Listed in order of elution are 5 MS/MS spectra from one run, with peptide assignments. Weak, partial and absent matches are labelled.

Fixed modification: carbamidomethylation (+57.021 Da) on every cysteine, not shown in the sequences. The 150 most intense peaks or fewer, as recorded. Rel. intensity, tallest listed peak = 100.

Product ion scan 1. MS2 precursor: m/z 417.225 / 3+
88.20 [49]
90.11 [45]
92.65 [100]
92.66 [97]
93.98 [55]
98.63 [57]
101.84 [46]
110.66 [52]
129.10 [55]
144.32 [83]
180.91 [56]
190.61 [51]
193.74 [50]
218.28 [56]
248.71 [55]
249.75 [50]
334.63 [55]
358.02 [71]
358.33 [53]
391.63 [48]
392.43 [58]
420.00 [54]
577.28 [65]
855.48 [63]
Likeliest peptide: unidentified

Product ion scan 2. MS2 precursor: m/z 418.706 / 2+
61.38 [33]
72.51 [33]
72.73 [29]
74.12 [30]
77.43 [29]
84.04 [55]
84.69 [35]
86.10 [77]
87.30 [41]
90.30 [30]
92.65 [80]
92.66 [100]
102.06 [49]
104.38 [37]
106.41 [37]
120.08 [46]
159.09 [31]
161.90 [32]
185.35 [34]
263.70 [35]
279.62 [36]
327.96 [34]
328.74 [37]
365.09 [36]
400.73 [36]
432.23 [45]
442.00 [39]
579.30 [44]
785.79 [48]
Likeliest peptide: unknown

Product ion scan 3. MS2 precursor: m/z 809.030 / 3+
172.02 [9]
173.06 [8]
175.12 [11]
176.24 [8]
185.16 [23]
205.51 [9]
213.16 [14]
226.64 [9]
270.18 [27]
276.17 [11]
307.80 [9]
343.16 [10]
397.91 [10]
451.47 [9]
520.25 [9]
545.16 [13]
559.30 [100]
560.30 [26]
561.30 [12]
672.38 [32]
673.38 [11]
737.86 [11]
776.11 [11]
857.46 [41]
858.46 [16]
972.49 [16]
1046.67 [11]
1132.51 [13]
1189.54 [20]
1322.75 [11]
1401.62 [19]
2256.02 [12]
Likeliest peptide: no reliable match

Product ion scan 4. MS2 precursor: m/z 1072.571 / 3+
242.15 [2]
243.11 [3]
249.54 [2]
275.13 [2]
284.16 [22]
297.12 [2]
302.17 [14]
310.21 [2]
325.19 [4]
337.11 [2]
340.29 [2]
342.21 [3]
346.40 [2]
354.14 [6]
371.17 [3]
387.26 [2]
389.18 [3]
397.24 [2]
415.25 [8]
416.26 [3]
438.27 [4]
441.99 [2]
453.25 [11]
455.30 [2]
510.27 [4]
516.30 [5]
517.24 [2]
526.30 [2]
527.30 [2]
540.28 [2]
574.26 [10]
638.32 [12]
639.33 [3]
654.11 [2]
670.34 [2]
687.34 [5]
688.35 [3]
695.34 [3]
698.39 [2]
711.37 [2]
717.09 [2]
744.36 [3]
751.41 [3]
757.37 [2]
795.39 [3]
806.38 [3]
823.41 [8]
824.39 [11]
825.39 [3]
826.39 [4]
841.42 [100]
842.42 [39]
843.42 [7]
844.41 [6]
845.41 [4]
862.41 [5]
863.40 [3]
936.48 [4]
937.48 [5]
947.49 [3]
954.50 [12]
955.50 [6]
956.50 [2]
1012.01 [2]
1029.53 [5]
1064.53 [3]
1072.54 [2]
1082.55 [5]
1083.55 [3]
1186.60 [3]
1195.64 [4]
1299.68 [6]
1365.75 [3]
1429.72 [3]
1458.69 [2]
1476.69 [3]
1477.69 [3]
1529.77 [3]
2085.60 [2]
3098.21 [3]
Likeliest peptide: no reliable match

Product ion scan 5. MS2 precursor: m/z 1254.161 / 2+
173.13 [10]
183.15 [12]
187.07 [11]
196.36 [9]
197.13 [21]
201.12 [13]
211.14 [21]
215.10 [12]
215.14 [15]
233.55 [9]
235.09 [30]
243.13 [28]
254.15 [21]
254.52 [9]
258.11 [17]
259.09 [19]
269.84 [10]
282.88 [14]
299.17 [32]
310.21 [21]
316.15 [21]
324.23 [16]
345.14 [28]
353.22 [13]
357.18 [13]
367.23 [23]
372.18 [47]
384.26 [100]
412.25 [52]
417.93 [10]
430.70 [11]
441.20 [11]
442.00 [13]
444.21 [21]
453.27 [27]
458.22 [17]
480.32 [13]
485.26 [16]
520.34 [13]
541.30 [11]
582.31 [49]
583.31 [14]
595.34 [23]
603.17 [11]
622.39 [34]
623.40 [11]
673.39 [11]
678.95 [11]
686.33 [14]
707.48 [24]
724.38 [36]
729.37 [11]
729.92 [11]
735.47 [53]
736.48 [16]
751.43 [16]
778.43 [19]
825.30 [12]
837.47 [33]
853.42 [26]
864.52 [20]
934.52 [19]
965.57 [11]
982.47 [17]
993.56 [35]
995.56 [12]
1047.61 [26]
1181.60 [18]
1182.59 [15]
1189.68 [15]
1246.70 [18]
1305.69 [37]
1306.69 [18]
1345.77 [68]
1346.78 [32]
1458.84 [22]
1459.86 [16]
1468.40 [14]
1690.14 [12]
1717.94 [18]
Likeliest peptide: not identified

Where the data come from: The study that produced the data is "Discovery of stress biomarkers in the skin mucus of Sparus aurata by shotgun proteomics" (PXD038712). Biological source: Sparus aurata. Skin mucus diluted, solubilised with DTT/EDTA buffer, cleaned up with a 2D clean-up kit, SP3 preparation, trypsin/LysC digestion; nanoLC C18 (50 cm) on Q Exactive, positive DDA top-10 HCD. Sample conditions: material: skin mucus; treatment: hypoxia. The peptides result from digestion with trypsin. Analysis was carried out on Q Exactive.